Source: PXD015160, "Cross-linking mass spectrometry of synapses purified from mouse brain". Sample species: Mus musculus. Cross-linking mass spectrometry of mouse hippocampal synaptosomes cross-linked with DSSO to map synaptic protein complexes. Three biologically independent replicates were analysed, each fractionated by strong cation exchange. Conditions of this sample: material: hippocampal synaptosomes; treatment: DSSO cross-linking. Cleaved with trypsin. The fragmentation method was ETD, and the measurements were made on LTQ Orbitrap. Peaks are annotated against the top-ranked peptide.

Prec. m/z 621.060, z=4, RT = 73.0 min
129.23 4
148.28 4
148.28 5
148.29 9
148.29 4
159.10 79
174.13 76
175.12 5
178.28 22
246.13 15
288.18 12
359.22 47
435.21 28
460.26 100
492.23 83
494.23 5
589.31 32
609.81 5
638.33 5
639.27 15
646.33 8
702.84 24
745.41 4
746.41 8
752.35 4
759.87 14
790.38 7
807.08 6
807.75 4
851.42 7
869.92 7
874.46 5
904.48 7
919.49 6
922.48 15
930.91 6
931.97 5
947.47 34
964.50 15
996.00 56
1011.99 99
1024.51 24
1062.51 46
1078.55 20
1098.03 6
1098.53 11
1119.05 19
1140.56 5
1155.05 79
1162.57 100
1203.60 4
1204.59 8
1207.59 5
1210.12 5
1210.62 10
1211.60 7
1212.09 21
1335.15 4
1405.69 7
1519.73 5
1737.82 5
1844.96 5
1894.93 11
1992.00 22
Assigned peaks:
y1 175.12
y8 919.49
z1 159.10
z2 246.13
z3 359.22
z4 460.26
z5 589.31
z6 745.41
z11(2+) 609.81
z12(2+) 638.33
z13(2+) 702.84
z14(2+) 759.87
z17(2+) 922.48
z18(2+) 996.00
z19(2+) 1024.51
z20(2+) 1098.03
z21(2+) 1155.05
c1 174.13
c2 288.18
c3 435.21
c4 492.23
c5 639.27
c6 752.35
c7 851.42
c8 964.50
c9 1078.55
c10 1207.59
c14(2+) 790.38
c16 1737.82
c17(2+) 947.47
c18(2+) 1011.99
c19(2+) 1062.51
c20(2+) 1119.05
c21(2+) 1162.57
z6+H 746.41
z8+H 904.48
z13+H 1405.69
z14+H 1519.73
z17+H 1844.96
z18+H 1992.00
z20(2+)+i 1098.53
Hits:
#1 RNM(ox)GM(ox)IVINEGSLDGTRETLSR [99%]
PTMs: oxidation on M3 and oxidation on M5
Theoretical neutral mass: 2480.2112 Da
Intensity explained: 87%
Bond coverage: 18 of 21
Observed mass: 2480.211 Da
Stretches of unproven order: S12-D14, G15-T16